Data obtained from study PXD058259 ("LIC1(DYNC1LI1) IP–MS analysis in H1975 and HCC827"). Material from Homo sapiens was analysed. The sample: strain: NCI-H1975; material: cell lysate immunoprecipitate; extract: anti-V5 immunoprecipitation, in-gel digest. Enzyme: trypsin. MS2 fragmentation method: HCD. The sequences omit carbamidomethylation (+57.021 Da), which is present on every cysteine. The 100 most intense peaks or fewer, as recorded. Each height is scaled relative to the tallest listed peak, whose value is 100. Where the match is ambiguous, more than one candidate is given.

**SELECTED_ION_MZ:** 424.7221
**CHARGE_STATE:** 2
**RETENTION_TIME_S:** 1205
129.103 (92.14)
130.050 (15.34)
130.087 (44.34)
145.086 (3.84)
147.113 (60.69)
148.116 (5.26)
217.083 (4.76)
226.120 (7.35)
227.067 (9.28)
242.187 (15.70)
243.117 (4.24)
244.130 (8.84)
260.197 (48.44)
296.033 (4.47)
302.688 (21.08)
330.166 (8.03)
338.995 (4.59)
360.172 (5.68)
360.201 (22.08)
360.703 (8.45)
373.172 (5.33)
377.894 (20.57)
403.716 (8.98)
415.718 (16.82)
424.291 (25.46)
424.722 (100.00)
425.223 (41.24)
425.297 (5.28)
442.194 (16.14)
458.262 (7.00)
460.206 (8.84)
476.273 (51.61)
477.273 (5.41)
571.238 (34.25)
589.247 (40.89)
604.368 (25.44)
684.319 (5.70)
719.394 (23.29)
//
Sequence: (+42.01)-SDKSELK (prob. 0.99)
Mods: acetylation on the N-terminus
Chemical formula: C35H61N9O15
Precursor error: +1.1 ppm
Intensity explained: 89%
Bond coverage: 6 of 6
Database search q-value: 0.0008
Observed mass: 847.430 Da
Peak labels:
  129.103 y1-H2O
  130.050 b1
  130.087 y1-NH3
  147.113 y1
  148.116 y1 iso1
  217.083 a2
  227.067 b2-H2O
  242.187 y2-H2O
  244.130 int DK
  260.197 y2
  302.688 y5^2
  330.166 int SEL
  360.201 y6^2
  360.703 y6^2 iso1
  373.172 b3
  415.718 precursor-H2O^2
  424.722 precursor^2
  425.223 precursor^2 iso1
  442.194 b4-H2O
  458.262 y4-H2O
  460.206 b4
  476.273 y4
  477.273 y4 iso1
  571.238 b5-H2O
  589.247 b5
  604.368 y5
  684.319 b6-H2O
  719.394 y6